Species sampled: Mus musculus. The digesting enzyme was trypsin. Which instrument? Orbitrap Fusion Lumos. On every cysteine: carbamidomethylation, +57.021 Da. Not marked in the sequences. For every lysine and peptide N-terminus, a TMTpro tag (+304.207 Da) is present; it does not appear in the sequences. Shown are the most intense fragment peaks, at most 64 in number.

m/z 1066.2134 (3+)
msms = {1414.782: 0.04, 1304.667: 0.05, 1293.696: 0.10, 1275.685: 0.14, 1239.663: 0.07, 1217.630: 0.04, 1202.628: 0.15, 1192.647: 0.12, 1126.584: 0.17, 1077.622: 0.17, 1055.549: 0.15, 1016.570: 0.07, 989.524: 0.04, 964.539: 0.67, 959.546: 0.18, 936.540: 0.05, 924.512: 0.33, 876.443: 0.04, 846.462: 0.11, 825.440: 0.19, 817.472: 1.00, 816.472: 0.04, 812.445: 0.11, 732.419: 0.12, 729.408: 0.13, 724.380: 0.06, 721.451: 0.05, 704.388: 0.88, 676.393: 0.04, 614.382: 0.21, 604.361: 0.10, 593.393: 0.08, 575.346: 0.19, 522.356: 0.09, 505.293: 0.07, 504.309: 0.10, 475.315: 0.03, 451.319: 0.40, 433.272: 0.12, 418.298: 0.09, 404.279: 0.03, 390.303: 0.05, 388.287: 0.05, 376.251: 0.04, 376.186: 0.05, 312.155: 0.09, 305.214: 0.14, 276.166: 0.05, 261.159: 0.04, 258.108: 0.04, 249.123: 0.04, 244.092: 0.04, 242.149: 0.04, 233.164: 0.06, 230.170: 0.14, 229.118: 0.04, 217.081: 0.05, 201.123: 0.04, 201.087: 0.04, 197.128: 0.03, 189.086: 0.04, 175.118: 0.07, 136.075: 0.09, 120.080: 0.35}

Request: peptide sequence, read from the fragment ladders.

Given a precursor m/z of 1066.2134 and a charge of 3+, the neutral mass equals 3195.618 Da.

y ladder (C-terminus first), start = water + proton (19.018):
y1 451.319: +432.301 = K(+304.21)
y2 614.382: +163.063 = Y
y3 729.408: +115.026 = D
y4 876.443: +147.035 = M(+15.99)
y5 989.524: +113.081 = L/I
Remaining mass between the last y ion and MH+: 2207.10 = residues left unassigned

Reading the b ions from the N-terminus, with a proton (1.007) as the start:
b1 433.272: +432.265 = Q with the terminal +304.21
b2 504.309: +71.037 = A
b3 575.346: +71.037 = A
b4 704.388: +129.042 = E
b5 817.472: +113.084 = L/I
b6 964.539: +147.067 = F
b7 1077.622: +113.083 = L/I
b8 1192.647: +115.025 = D
b9 1293.696: +101.049 = T

Given the precursor mass, the b ion at 1293.696 and the y ion at 989.524 break bonds that are 914.41 apart: residues left unassigned

Sequence with mass gaps: QAAELFLDT[914.41 Da]LM[+15.9949]DYK. Read L as L or I.

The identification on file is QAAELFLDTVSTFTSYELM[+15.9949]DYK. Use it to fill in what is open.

914.41 = VSTFTSYE (calculated 914.402)
The whole peptide comes to 3195.618 Da, against 3195.618 measured.

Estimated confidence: very strong
Assigned peaks:
- 451.319: y1
- 614.382: y2
- 729.408: y3
- 876.443: y4
- 989.524: y5
- 433.272: b1
- 504.309: b2
- 575.346: b3
- 704.388: b4
- 817.472: b5
- 964.539: b6
- 1077.622: b7
- 1192.647: b8
- 1293.696: b9
- 812.445: y4-CH4SO
- 1217.630: y7-CH4SO
- 1304.667: y8-CH4SO
- 1275.685: b9-H2O
- 676.393: a4
- 936.540: a6
- 189.086: int. ST
- 201.087: int. AE
- 201.123: int. TV
- 217.081: int. DT
- 229.118: int. LD
- 233.164: int. LF-CO
- 249.123: int. TF
- 261.159: int. LF
- 376.186: int. FLD
- 120.080: F immonium
- 136.075: Y immonium
- 305.214: whole tag